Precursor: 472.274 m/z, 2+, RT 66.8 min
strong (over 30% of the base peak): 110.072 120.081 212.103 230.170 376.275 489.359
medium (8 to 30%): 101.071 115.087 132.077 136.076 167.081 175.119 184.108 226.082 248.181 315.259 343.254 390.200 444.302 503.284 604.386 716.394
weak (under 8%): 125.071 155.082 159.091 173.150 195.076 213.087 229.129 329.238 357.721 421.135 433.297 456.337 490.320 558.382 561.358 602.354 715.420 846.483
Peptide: GANPDLK[+229.1629]
ID confidence: fairly confident, 95%
Matched intensity: 43%
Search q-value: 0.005
Source protein: Cyclin-dependent kinase 4 inhibitor C (CDKN2C, P42773)
Position in protein: 60-66
Organism: Homo sapiens
Precursor neutral mass: 942.533 Da
Residues whose order the peaks leave open: G1-P4
Interpreted peaks:
* 376.275 = y_1
* 230.170 = whole tag
* 489.359 = y_2
* 604.386 = y_3
* 101.071 = a_2
* 226.082 = b_3-NH3

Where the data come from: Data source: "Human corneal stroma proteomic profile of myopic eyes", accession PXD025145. Sample from Homo sapiens. The sample: run type: fraction series; material: corneal stroma tissue (surgical lenticule); clinical group: myopia; tmt channels: low myopia (3 pools) and high myopia (3 pools); fraction: fraction 14. Digestion: trypsin. The fragmentation method was HCD, and the measurements were made on Q Exactive.